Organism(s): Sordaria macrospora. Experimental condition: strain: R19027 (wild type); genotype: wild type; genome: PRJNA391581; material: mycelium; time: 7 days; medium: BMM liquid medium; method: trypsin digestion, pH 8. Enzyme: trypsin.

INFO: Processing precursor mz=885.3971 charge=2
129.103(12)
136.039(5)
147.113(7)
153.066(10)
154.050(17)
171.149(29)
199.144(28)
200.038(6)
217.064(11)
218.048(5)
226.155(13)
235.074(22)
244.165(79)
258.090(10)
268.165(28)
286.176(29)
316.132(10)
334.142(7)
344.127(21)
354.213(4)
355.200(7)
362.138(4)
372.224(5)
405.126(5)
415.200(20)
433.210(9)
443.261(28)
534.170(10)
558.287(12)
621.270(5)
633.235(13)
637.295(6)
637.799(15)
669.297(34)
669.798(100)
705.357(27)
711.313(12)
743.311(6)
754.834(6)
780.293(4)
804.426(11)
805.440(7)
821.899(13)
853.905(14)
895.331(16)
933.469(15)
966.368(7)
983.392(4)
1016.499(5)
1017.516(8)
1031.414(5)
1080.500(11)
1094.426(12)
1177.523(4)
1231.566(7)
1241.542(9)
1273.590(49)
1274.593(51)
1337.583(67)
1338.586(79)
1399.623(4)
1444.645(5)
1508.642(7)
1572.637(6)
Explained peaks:
147.113 → y1
244.165 → y2
372.224 → y3
443.261 → y4
558.287 → y5
705.357 → y6
804.426 → y7
933.469 → y8
1080.500 → y9
1337.583 → y11
669.297 → y11²⁺
199.144 → b2
286.176 → b3
433.210 → b4
966.368 → b8
129.103 → y1-H2O
226.155 → y2-H2O
354.213 → y3-H2O
355.200 → y3-NH3
1016.499 → y9-CH4SO
1273.590 → y11-CH4SO
637.295 → y11-CH4SO²⁺
268.165 → b3-H2O
415.200 → b4-H2O
171.149 → a2
217.064 → SM[Oxidation]-H2O internal
235.074 → SM[Oxidation] internal
258.090 → PC[Carbamidomethyl] internal
316.132 → VSM[Oxidation]-H2O internal
334.142 → VSM[Oxidation] internal
405.126 → M[Oxidation]PC[Carbamidomethyl] internal
534.170 → PC[Carbamidomethyl]M[Oxidation]E internal
633.235 → PC[Carbamidomethyl]M[Oxidation]EV internal
1274.593 → y11-CH4SO iso1
1338.586 → y11 iso1
Best candidate: VVSM[Oxidation]PC[Carbamidomethyl]M[Oxidation]EVFDAQPK - 99%
PTMs: oxidation on M4, carbamidomethylation on C6 and oxidation on M7
Elemental formula: C75H120N18O25S3
Theoretical neutral mass: 1768.7834 Da
Explained intensity: 69%
Organism: Sordaria macrospora
Measured neutral mass: 1768.780 Da
Residues whose order the peaks leave open: P5-C6